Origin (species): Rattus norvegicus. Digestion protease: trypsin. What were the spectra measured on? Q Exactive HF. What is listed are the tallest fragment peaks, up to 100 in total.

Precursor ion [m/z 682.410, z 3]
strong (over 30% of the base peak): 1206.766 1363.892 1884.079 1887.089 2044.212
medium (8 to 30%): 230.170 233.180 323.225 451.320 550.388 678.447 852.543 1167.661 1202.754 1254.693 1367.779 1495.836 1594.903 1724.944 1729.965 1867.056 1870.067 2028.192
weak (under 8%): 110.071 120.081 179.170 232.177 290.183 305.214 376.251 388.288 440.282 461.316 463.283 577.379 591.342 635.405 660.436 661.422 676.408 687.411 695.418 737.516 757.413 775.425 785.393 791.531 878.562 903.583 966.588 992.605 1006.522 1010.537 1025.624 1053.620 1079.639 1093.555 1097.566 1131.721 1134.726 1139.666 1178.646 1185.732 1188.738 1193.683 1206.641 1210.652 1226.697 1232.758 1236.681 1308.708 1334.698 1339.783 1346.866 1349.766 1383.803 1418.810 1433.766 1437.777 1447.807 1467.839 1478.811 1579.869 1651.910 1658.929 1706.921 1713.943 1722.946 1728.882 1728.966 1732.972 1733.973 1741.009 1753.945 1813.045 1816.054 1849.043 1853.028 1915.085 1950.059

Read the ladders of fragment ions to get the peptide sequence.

The precursor at m/z 682.410 with charge 3+ has a neutral mass of 2044.208 Da.

y ladder (C-terminus first), start = water + proton (19.018):
y1 451.320: +432.302 = K(+304.21)
y2 550.388: +99.068 = V
y3 678.447: +128.059 = Q
y4 791.531: +113.084 = L/I
y5 878.562: +87.031 = S
y6 992.605: +114.043 = N
y7 1079.639: +87.034 = S
y8 1193.683: +114.044 = N
y9 1308.708: +115.025 = D
From: last y ion; to: whole peptide (MH+); difference: 736.51 = K(+304.21) with the terminal +304.21

The b-ion series, read from the N-terminus, with a start of 1.007 (one proton):
b1 737.516: +736.509 = K(+304.21) with the terminal +304.21
b2 852.543: +115.027 = D
b3 966.588: +114.045 = N
b4 1053.620: +87.032 = S
b5 1167.661: +114.041 = N
b6 1254.693: +87.032 = S
b7 1367.779: +113.086 = L/I
b8 1495.836: +128.057 = Q
b9 1594.903: +99.067 = V
MH+ minus water minus the last b ion: 432.30 = K(+304.21)

The spectrum matches (+304.21)-K(+304.21)DNSNSLQVK(+304.21), whose calculated mass is 2044.210 Da. Note that the steps do not separate L from I.

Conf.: 99%
What each peak is: {"305.214": "whole tag", "451.320": "y1", "550.388": "y2", "660.436": "y3-H2O", "661.422": "y3-NH3", "676.408": "precursor-H2O+++", "678.447": "y3", "737.516": "b1", "791.531": "y4", "852.543": "b2", "878.562": "y5", "966.588": "b3", "992.605": "y6", "1025.624": "a4", "1053.620": "b4", "1079.639": "y7", "1139.666": "a5", "1167.661": "b5", "1193.683": "y8", "1226.697": "a6", "1236.681": "b6-H2O", "1254.693": "b6", "1308.708": "y9", "1339.783": "a7", "1349.766": "b7-H2O", "1367.779": "b7", "1467.839": "a8", "1478.811": "b8-NH3", "1495.836": "b8", "1594.903": "b9"}